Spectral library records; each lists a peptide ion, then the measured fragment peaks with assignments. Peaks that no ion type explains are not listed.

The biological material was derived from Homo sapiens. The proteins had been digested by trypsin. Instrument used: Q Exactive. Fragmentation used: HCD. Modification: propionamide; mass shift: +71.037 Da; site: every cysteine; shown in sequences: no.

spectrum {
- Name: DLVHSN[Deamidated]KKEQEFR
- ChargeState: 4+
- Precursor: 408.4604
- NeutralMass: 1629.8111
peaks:
(120.081,17) Imm-F
(175.119,18) y1
(201.123,100) a2
(322.188,17) y2
(435.218,68) y10^3
(451.233,11) y3
(468.241,15) y11^3
(468.576,24) y11^3 isotope
(474.252,6) y7-NH3^2
(482.765,45) y7^2
(540.277,15) y8^2
(579.288,6) y4
(583.793,36) y9^2
(708.332,20) y5
(836.424,22) y6
}
Confidence: confident

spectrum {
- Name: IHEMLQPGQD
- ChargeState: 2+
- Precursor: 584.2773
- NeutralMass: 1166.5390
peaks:
(134.045,3) y1
(155.082,16) internal PG
(186.088,14) internal GQ
(242.150,8) internal LQ
(244.093,20) y2-H2O
(245.077,26) y2-NH3
(251.151,27) b2
(262.104,24) y2
(267.109,10) internal HE
(283.140,70) internal QPG
(302.098,15) y3-NH3
(319.125,12) y3
(380.193,37) b3
(398.168,8) y4-H2O
(399.151,41) y4-NH3
(416.178,100) y4
(483.240,6) a4
(511.234,35) b4
(526.228,6) y5-H2O
(596.323,10) a5
(624.318,40) b5
(724.384,9) a6
(734.365,6) b6-H2O
(735.356,3) b6-NH3
(752.377,69) b6
}
Confidence: confident

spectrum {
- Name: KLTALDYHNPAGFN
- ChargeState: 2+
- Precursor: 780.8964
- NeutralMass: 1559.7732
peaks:
(120.081,25) Imm-F
(133.061,34) y1
(136.076,20) Imm-Y
(169.098,9) internal PA
(224.176,8) b2-H2O
(226.119,24) internal PAG
(242.187,21) b2
(280.130,25) y2
(286.176,7) internal LTA
(337.152,8) y3
(471.756,7) b8^2
(488.215,28) y5-NH3
(505.241,100) y5
(528.778,71) b9^2
(530.199,9) internal DYHN
(577.307,9) b10^2
(577.806,10) b10^2 isotope
(612.822,40) b11^2
(619.286,19) y6
(641.336,35) b12^2
(642.384,27) b6
(714.869,8) b13^2
(756.344,7) y7
(771.883,10) precursor-H2O^2
(902.386,8) y8-NH3
(919.406,19) y8
(942.503,36) b8
(1034.433,18) y9
(1039.521,7) b9-NH3
(1056.547,67) b9
(1281.655,8) b12
(1319.602,23) y12
(1432.684,7) y13
}
Confidence: confident